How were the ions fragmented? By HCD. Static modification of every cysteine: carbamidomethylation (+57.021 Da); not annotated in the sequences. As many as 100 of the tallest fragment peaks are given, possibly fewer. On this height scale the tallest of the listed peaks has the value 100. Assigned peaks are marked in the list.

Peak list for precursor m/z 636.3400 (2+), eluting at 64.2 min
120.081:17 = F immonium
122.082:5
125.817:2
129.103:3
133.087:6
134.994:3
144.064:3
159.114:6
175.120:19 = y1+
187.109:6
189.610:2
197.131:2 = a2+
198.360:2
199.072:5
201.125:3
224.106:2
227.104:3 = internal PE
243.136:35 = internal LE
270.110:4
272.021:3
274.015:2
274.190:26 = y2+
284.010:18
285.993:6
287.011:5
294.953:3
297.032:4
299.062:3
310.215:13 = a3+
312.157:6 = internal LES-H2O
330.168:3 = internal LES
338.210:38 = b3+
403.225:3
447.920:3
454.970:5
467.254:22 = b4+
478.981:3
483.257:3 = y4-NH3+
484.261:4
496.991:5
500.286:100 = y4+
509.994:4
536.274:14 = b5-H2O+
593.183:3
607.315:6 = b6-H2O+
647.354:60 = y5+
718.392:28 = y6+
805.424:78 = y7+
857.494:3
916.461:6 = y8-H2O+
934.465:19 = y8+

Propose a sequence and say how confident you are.
[-17.0265]-QLLESAFPEVR [99%]

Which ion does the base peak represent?
The peak at m/z 500.286 belongs to y4+, i.e. the last 4 residues (PEVR), charge 1+.